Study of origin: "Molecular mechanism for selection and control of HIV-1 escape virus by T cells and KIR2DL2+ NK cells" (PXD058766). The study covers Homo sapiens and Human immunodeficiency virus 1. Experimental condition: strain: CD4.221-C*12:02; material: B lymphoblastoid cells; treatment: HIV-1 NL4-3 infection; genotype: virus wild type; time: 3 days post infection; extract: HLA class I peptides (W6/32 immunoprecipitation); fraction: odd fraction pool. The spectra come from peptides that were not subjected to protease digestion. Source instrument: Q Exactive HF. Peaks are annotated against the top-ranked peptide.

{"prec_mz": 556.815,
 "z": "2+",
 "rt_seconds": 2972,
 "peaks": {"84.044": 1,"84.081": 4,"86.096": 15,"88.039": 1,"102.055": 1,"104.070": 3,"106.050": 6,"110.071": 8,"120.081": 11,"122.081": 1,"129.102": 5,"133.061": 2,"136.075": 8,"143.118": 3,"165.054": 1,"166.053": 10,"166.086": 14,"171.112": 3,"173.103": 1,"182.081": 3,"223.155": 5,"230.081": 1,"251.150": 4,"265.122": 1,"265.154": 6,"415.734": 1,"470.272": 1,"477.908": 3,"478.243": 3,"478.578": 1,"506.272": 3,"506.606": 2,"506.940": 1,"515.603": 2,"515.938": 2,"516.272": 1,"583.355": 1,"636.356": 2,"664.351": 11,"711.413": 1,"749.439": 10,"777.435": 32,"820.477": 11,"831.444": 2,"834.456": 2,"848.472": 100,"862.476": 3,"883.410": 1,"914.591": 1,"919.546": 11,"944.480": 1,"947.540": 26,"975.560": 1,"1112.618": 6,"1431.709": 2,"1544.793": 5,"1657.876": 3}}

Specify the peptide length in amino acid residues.
9 amino acid residues.

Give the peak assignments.
ion	m/z
E-H2O immonium	84.044
L/I immonium	86.096
E immonium	102.055
H immonium	110.071
F immonium	120.081
internal AV-CO	143.118
y1	166.086
internal AV	171.112
a2	223.155
b2	251.150
y2	265.154
b7-H2O^2	415.734
a5	636.356
b5	664.351
a6	749.439
b6	777.435
a7	820.477
b7-NH3	831.444
b7	848.472
y7	862.476
a8	919.546
b8	947.540
y8	975.560
parent	1112.618

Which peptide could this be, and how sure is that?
{"HIRQELAVF": "99%"}